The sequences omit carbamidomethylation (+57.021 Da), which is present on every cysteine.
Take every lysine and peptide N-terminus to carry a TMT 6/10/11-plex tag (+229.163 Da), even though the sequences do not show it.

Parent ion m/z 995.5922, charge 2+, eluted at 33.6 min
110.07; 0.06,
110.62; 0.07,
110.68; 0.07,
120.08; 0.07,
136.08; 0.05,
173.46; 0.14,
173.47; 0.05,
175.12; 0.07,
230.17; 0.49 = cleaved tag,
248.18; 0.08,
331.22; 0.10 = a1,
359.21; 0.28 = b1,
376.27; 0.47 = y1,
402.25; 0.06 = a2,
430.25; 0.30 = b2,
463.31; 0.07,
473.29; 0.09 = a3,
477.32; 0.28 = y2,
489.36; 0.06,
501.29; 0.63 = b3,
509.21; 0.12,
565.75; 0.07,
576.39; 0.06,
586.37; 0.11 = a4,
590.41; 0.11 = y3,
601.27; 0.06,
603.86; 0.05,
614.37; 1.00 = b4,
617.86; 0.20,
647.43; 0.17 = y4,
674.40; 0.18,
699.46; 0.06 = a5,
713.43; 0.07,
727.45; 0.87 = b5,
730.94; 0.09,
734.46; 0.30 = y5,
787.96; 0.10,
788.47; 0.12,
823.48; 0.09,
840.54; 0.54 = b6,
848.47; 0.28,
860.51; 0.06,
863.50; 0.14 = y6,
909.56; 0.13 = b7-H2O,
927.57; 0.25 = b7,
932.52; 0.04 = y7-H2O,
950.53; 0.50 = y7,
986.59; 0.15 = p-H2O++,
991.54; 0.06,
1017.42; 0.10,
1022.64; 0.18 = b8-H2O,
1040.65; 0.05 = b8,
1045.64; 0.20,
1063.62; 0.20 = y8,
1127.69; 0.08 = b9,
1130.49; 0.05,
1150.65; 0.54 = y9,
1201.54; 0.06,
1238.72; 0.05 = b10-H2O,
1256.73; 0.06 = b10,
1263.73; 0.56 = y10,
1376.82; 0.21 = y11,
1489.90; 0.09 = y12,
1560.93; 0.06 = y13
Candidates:
1) EAALILSLSESGLTK (very strong, 99%)
Theoretical neutral mass: 1989.1764 Da
Precursor error: -3.3 ppm
Share of listed intensity explained: 76%
Observed mass: 1989.170 Da
Order not fixed by the main ion series: none

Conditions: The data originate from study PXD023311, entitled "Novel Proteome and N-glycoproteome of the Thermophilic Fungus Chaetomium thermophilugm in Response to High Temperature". The sample was taken from Thermochaetoides thermophila. Recorded for this sample: strain: CGMCC 3.17990; material: mycelium; medium: CCM medium; time: 3 days growth; temperature: 30, 50 and 55 °C mixed in one TMT set; fraction: 10. The sample was digested using trypsin. Spectra were acquired by HCD fragmentation; the instrument was Q Exactive Plus.